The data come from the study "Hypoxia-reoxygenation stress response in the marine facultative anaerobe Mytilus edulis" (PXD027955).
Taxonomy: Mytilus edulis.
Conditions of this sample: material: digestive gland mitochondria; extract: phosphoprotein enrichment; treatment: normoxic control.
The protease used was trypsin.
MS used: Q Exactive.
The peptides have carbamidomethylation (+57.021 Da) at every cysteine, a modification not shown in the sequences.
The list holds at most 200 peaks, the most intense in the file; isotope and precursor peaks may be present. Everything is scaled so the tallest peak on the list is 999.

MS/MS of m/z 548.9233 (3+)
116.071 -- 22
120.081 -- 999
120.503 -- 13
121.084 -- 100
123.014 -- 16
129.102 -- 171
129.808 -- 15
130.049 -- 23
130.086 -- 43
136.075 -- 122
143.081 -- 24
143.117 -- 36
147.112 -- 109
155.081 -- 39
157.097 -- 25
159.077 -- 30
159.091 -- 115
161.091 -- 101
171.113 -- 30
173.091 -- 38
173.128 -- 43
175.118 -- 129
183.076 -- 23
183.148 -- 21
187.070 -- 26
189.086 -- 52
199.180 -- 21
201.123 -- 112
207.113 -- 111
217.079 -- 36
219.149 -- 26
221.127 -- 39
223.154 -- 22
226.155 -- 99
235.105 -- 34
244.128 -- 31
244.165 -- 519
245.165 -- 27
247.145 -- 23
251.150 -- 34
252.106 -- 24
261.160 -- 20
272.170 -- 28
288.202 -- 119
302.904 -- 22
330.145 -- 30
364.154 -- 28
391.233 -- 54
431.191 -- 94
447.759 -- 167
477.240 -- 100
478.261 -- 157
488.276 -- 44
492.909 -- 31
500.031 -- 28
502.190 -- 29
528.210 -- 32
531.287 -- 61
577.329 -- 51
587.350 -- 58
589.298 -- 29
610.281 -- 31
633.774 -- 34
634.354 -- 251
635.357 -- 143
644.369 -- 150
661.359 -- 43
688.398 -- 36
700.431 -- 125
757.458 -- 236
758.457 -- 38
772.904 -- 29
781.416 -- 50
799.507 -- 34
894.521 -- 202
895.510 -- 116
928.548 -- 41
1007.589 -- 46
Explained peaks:
147.112: y1
244.165: y2
391.233: y3
478.261: y4
577.329: y5
634.354: y6
781.416: y7
129.102: y1-H2O
130.086: y1-NH3
226.155: y2-H2O
183.076: b2-H2O
330.145: b3-H2O
431.191: b4-H2O
173.091: a2
157.097: int GV
159.077: int DA-CO
187.070: int DA
189.086: int TD-CO
207.113: int SF-CO
217.079: int TD
235.105: int SF
244.128: int GVS
120.081: immonium F
121.084: immonium F 13C
635.357: y6 13C
Candidate peptides:
#1 EAFTDADNFGVSFPK: secure, 99%
Modifications: none; Elemental formula: C75H105N17O25; Theoretical neutral mass: 1643.7468 Da; Intensity explained: 52%; Cleavages seen: 7 of 14; Precursor neutral mass: 1643.748 Da; Order not shown by the fragments: E1-N8